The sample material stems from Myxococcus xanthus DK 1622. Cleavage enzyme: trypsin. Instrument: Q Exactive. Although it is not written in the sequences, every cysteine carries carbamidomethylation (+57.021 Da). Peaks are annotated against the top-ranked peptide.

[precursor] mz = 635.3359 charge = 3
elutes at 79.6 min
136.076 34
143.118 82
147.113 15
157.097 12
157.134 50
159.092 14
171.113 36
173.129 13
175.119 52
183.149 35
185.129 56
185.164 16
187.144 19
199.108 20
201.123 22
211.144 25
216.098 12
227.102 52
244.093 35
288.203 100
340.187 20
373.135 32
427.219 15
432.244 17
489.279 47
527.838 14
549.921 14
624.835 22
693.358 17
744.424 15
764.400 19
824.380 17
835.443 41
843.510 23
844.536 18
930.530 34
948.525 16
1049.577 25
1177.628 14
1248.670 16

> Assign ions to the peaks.
175.119 = y1 +R | 693.358 = y5 | 764.400 = y6 +A | 835.443 = y7 +A | 948.525 = y8 +L | 1049.577 = y9 +T | 1177.628 = y10 +Q | 1248.670 = y11 +A | 624.835 = y11(2+) | 171.113 = b2 +AV | 930.530 = y8-H2O | 143.118 = a2 | 373.135 = internal NEE

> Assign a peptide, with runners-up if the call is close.
- AVNEEIAQTLAAFDQKR (99%)

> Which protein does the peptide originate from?
adenosine deaminase (add, Q1DC52), residues 332 to 348.